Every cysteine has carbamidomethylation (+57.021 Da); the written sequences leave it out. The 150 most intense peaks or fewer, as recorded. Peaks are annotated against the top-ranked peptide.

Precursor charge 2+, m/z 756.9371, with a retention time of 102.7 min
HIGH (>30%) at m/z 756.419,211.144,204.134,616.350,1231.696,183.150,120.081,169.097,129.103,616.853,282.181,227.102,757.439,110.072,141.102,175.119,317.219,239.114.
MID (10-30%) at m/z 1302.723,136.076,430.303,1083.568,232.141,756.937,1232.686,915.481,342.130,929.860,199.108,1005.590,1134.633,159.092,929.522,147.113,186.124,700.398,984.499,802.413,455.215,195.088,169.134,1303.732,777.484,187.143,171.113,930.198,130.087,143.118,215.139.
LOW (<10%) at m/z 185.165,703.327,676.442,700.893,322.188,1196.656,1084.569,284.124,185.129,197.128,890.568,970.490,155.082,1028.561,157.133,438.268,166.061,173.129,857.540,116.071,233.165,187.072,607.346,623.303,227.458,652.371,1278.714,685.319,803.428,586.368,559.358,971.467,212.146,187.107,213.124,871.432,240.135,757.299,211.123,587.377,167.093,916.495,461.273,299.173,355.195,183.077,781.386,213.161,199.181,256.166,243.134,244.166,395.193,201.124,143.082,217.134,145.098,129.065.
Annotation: 147.113 y1+ +K, 204.134 y2+ +G, 317.219 y3+ +I, 430.303 y4+ +L, 676.442 y6+ +FV, 777.484 y7+ +T, 890.568 y8+ +L, 1005.590 y9+ +D, 1134.633 y10+ +E, 1231.696 y11+ +P, 616.350 y11++, 1302.723 y12+ +A, 700.398 y13++ +P, 211.144 b2+ +LP, 282.181 b3+ +A, 623.303 b6+ +PED, 984.499 b9+ +LTF, 1083.568 b10+ +V, 1196.656 b11+ +L, 129.103 y1-H2O+, 130.087 y1-NH3+, 186.124 y2-H2O+, 187.107 y2-NH3+, 607.346 y11-H2O++, 183.150 a2+, 756.937 precursor++, 141.102 int(PA-CO), 143.118 int(IG-CO), 169.097 int(PA), 171.113 int(IG), 185.165 int(VL-CO), 187.143 int(LT-CO), 197.128 int(LT-H2O), 199.108 int(PE-CO), 213.161 int(VL), 215.139 int(LT), 227.102 int(PE), 342.130 int(PED), 395.193 int(PAPE), 455.215 int(PEDL), 461.273 int(LTFV), 703.327 int(PEDLTF), 120.081 imm. F, 212.146 b2+ iso1, 616.853 y11++ iso1, 757.439 precursor++ iso1, 1084.569 b10+ iso1, 1303.732 y12+ iso1
Putative peptide: LPAPEDLTFVLIGK
Chance of being right: 0.99
Modified residues: none
Elemental formula: C72H117N15O20
Precursor error: -0.2 ppm
Intensity explained: 65%
Taxon: Myxococcus xanthus
Observed mass: 1511.860 Da
Order not fixed by the main ion series: none

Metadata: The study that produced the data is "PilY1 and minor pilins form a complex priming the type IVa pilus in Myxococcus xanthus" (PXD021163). The sample under study is from Myxococcus xanthus DK 1622. Conditions of this sample: strain: DK1622 derivative. The protease here was trypsin. What were the spectra measured on? Q Exactive.